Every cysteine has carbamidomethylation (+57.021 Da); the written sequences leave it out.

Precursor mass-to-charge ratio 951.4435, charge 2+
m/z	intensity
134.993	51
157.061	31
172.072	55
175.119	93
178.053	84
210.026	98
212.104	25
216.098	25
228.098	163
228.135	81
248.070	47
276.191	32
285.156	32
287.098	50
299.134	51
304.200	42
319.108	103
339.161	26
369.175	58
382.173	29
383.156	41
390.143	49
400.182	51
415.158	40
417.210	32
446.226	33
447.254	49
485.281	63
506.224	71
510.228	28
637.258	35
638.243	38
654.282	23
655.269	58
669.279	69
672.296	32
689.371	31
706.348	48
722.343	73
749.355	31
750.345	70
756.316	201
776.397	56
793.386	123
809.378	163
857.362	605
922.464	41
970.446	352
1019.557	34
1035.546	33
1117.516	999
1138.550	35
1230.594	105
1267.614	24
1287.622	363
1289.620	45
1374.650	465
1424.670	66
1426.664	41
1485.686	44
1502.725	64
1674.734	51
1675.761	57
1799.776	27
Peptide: INGDQSGIFITSYSDER
How sure: 0.99
Alternatives: none
Mods: none; Calculated mass: 1900.8803 Da; Error: -4.1 ppm; Bond coverage: 13 of 16; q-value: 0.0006; Measured neutral mass: 1900.872 Da
Identified fragments:
172.072 → int(NG)
175.119 → y1
216.098 → int(QS)
228.135 → b2
285.156 → b3
287.098 → int(NGD)
382.173 → b4-H2O
383.156 → b4-NH3
400.182 → b4
415.158 → int(NGDQ)
506.224 → y4
510.228 → b5-H2O
654.282 → b7-H2O
655.269 → b7-NH3
669.279 → y5
672.296 → b7
756.316 → y6
809.378 → y14++
857.362 → y7
970.446 → y8
1117.516 → y9
1230.594 → y10
1287.622 → y11
1374.650 → y12
1485.686 → y13-NH3
1502.725 → y13

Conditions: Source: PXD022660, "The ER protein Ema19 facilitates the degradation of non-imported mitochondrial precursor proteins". The study's record names Chlamydomonas reinhardtii and Saccharomyces cerevisiae. Experimental condition: material: cell lysate; medium: full medium with 2% glucose; extract: GFP-Trap co-immunoprecipitation, on-bead tryptic digest. Cleavage enzyme: trypsin. Instrument for these spectra: Q Exactive HF. Fragment peaks have been charge-reduced to 1+ wherever their charge could be determined.